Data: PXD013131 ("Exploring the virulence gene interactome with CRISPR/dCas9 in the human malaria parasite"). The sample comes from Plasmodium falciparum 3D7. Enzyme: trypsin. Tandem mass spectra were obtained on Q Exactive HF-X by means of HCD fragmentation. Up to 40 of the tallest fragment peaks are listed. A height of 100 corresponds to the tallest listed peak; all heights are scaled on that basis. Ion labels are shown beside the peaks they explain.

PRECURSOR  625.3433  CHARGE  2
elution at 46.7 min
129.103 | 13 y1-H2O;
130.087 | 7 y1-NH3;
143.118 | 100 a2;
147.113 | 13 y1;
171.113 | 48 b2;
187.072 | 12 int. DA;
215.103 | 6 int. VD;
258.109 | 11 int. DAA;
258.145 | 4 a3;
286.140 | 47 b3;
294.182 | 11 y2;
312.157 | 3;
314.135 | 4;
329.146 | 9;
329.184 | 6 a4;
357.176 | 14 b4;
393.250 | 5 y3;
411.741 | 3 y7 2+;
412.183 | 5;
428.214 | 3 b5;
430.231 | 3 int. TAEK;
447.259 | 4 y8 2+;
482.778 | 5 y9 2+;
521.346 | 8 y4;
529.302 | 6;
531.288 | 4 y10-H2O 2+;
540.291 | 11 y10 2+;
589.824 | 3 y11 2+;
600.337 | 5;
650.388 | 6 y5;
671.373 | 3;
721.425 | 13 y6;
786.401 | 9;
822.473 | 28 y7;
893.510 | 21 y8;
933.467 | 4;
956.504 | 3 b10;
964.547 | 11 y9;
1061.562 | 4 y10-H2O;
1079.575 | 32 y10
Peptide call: AVDAATAEKVFK, probability 99%
Modified residues: none; Elemental formula: C56H92N14O18; Theoretical neutral mass: 1248.6714 Da; Matched intensity: 91%; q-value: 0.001; Protein's organism: Streptococcus sp.; Observed mass: 1248.672 Da; Cleavage: one end was not made by the enzyme; Residues whose order the peaks leave open: none